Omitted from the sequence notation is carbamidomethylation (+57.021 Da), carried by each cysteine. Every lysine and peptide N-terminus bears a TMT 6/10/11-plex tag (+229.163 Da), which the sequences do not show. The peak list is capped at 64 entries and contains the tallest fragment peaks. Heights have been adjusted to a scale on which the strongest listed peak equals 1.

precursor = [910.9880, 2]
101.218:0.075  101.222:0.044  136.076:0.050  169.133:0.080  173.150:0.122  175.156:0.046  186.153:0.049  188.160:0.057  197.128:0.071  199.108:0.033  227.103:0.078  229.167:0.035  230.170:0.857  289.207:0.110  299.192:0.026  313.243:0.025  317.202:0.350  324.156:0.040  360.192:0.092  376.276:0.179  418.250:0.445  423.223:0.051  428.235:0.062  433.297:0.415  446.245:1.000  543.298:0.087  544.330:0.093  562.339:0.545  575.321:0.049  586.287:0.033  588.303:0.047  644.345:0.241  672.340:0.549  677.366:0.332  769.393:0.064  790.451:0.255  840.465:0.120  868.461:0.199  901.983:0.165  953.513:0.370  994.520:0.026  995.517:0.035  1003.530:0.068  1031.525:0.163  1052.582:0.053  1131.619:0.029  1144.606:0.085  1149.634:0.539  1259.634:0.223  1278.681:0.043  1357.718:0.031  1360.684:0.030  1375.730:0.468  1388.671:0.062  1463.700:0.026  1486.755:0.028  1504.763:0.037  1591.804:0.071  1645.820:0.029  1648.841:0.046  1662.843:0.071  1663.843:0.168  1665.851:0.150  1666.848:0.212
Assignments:
136.076: imm(Y)
169.133: int PV-CO
197.128: int PV
199.108: int EP-CO
227.103: int EP
230.170: tag ion
289.207: a1
317.202: b1
324.156: int PEP
360.192: int PVY
376.276: y1
418.250: a2
423.223: int PEPV
428.235: b2-H2O
433.297: y2
446.245: b2
543.298: b3
544.330: y3-H2O
562.339: y3
575.321: y8++
586.287: int PEPVY
588.303: int PVYID
644.345: a4
672.340: b4
677.366: y4
769.393: b5
790.451: y5
840.465: a6
868.461: b6
901.983: p-H2O++
953.513: y6
1003.530: a7
1031.525: b7
1052.582: y7
1131.619: y8-H2O
1144.606: b8
1149.634: y8
1259.634: b9
1278.681: y9
1357.718: y10-H2O
1360.684: a10
1375.730: y10
1388.671: b10
1486.755: y11-H2O
1504.763: y11
Sequence: SEPEPVYIDEGK
Conf.: 99%
Theoretical neutral mass: 1819.9609 Da; Explained intensity: 87%; Backbone bonds with an ion: 11 of 11; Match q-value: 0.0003; Taxon: Rattus norvegicus

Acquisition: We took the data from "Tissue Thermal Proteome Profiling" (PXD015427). Source species: Rattus norvegicus. Proteolysis was carried out with trypsin. Instrument: Q Exactive (fragmentation by HCD).